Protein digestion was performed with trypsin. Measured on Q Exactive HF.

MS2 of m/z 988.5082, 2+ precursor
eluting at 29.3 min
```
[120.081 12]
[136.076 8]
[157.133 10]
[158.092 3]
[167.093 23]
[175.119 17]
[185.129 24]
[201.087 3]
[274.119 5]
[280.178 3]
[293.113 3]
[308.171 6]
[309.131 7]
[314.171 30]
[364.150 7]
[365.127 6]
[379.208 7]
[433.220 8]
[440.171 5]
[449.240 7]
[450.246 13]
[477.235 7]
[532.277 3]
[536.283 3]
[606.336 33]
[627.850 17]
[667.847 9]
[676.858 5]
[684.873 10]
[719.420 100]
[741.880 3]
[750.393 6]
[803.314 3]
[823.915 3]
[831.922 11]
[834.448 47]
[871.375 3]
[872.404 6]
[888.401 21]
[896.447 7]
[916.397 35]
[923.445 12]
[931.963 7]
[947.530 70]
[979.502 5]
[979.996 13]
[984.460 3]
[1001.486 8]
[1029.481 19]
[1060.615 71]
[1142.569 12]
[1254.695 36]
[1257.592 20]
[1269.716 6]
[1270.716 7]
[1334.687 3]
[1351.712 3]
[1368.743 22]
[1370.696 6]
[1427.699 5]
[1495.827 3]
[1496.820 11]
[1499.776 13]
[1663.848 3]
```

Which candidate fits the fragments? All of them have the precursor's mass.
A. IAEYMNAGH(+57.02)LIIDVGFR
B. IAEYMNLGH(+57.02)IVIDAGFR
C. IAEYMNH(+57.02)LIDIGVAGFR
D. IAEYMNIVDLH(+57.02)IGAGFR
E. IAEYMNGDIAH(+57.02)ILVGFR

Which one? C, IAEYMNH(+57.02)LIDIGVAGFR.

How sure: good
Fragment annotation: 120.081 [immonium F], 136.076 [immonium Y], 157.133 [a_2], 158.092 [y_1-NH3], 175.119 [y_1], 185.129 [b_2], 201.087 [internal AE], 280.178 [internal H(+57.02)L-CO], 293.113 [internal EY], 308.171 [internal H(+57.02)L], 309.131 [internal NH(+57.02)], 314.171 [b_3], 364.150 [internal AEY], 379.208 [y_3], 433.220 [y_4-NH3], 440.171 [internal MNH(+57.02)], 449.240 [a_4], 450.246 [y_4], 477.235 [b_4], 536.283 [internal H(+57.02)LID], 606.336 [y_6], 627.850 [y_11^2], 684.873 [y_12^2], 719.420 [y_7], 741.880 [y_13-NH3^2], 750.393 [y_13^2], 831.922 [y_14^2], 834.448 [y_8], 888.401 [a_7], 896.447 [y_15^2], 916.397 [b_7], 923.445 [y_16-NH3^2], 931.963 [y_16^2], 947.530 [y_9], 979.502 [precursor-H2O^2], 979.996 [precursor-NH3^2], 1001.486 [a_8], 1029.481 [b_8], 1060.615 [y_10], 1142.569 [b_9], 1254.695 [y_11], 1257.592 [b_10], 1351.712 [y_12-NH3], 1368.743 [y_12], 1427.699 [b_12], 1499.776 [y_13]